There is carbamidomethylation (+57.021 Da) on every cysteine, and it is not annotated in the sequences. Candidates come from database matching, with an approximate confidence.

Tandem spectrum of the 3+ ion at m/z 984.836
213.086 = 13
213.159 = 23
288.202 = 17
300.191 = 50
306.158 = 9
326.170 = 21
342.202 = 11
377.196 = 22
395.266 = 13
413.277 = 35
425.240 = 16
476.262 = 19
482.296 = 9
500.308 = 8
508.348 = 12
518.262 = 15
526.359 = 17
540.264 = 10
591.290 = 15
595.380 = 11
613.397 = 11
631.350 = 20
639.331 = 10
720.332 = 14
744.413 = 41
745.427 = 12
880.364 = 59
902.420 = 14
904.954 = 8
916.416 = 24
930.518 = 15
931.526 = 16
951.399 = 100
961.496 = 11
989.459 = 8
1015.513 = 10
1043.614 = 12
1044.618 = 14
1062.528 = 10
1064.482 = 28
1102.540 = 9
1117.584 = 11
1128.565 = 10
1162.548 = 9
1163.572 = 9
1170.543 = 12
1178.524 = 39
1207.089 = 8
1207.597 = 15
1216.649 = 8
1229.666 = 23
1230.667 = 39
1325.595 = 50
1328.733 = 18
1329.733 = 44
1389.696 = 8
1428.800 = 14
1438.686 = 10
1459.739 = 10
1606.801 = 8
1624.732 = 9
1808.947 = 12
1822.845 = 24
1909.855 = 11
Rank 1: SIVLLSPLGYSPTGEIFNLACEDVAMR
Confidence: 99%
Formula: C131H210N32O41S2 | Share of listed intensity explained: 53% | Bond coverage: 18 of 26 | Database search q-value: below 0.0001 | From protein: Amino-acid acetyltransferase (argA, P22567)
Identified fragments: 951.399 (y8), 880.364 (y7), 300.191 (b3), 1325.595 (y11), 1178.524 (y10), 413.277 (b4), 1064.482 (y9), 1822.845 (y16), 377.196 (y3), 476.262 (y4), 1328.733 (b13), 526.359 (b5), 591.290 (y5), 518.262 (internal-PLGYS), 720.332 (y6), 1044.618 (b10 M+1), 395.266 (b4-H2O), 508.348 (b5-H2O), 1170.543 (y21^2), 1043.614 (b10), 1909.855 (y17), 595.380 (b6-H2O), 613.397 (b6), 1438.686 (y12), 306.158 (y2), 1624.732 (y14)
Looks chimeric with: LVEAQSAMAMLTTFNEVNMKPIMDLR/3 at m/z 985.16, with 213.159 (b2), 288.202 (y2), 342.202 (b3), 1117.584 (y9), 1216.649 (y10), 1459.739 (y12), 1606.801 (y13)

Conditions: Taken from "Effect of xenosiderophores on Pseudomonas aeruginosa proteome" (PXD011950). The sample comes from Pseudomonas aeruginosa PAO1. Sample details: strain: PAO1; material: cell lysate; medium: iron-starvation medium. The protease here was trypsin. Instrument: Q Exactive.